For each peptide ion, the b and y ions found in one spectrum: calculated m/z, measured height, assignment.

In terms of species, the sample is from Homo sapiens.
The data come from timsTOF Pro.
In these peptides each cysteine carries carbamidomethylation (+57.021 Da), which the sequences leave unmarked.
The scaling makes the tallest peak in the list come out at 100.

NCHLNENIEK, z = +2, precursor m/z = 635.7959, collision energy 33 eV
275.081 69 b2
412.140 61 b3
503.282 80 y4
525.224 66 b4
639.267 100 b5
746.368 57 y6
768.309 71 b6
859.452 88 y7
882.352 76 b7
995.436 94 b8
996.511 54 y8

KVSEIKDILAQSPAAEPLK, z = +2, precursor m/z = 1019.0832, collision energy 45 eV
444.245 66 b4
557.329 17 y5
725.419 79 y7
800.451 50 b7
812.451 100 y8
913.535 61 b8
940.510 21 y9
1011.547 69 y10
1026.619 61 b9

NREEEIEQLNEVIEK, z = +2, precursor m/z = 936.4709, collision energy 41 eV
276.155 100 y2
488.308 39 y4
658.279 56 b5
771.363 44 b6
900.406 50 b7
1028.464 37 b8
1101.579 39 y9
1141.548 66 b9
1384.634 25 b11

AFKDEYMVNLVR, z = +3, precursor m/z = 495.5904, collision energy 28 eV
274.187 85 y2
387.271 72 y3
462.235 100 b4
501.314 99 y4
591.277 80 b5
600.383 84 y5
633.829 30 y10++
731.423 59 y6
754.341 56 b6
885.381 34 b7
1138.556 31 y9

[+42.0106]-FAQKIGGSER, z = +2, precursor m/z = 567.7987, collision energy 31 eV
304.162 95 y2
448.215 84 y4
505.237 63 y5
618.321 86 y6
744.404 100 b7
960.479 71 b9

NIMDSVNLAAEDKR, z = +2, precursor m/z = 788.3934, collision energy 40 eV
303.214 59 y2
418.241 83 y3
547.283 38 y4
618.321 71 y5
660.302 41 b6
689.358 74 y6
774.345 91 b7
802.442 100 y7
887.429 45 b8
916.485 49 y8
1102.585 15 y10
1217.612 77 y11
1348.653 57 y12

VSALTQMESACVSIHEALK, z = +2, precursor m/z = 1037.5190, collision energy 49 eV
258.145 88 b3
331.234 55 y3
371.229 96 b4
460.277 84 y4
472.277 100 b5
597.336 73 y5
600.335 64 b6
710.420 66 y6
731.376 59 b7
797.452 76 y7
860.418 37 b8
896.520 24 y8
947.450 28 b9
1018.487 49 b10
1056.551 60 y9
1127.588 75 y10
1214.620 89 y11
1343.662 59 y12
1364.618 20 b13
1474.703 57 y13
1602.761 15 y14
1703.809 47 y15

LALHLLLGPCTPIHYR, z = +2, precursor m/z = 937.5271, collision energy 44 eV
435.271 29 b4
475.241 32 y3
548.355 100 b5
661.440 25 b6
685.378 27 y5
774.524 26 b7
786.426 19 y6
831.545 5 b8
1043.509 54 y8
1100.531 19 y9
1213.615 36 y10
1326.699 13 y11
1439.783 15 y12

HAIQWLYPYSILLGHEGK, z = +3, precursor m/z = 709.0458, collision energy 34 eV
450.246 34 b4
470.236 45 y4
527.257 58 y5
607.332 55 y11++
636.325 24 b5
640.341 44 y6
743.398 28 b12++
749.409 56 b6
753.425 25 y7
866.509 45 y8
912.473 75 b7
953.541 63 y9
961.502 38 b16++
1213.658 100 y11

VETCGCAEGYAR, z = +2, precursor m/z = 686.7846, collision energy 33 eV
330.166 100 b3
466.241 80 y4
595.283 62 y5
666.321 49 y6
826.351 86 y7
883.373 83 y8
1043.403 80 y9
1144.451 52 y10

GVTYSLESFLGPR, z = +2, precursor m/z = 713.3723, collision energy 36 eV
258.145 100 b3
442.277 75 y4
676.378 63 y6
805.420 55 y7
837.399 42 b8
918.504 27 y8
1005.536 55 y9
1168.600 42 y10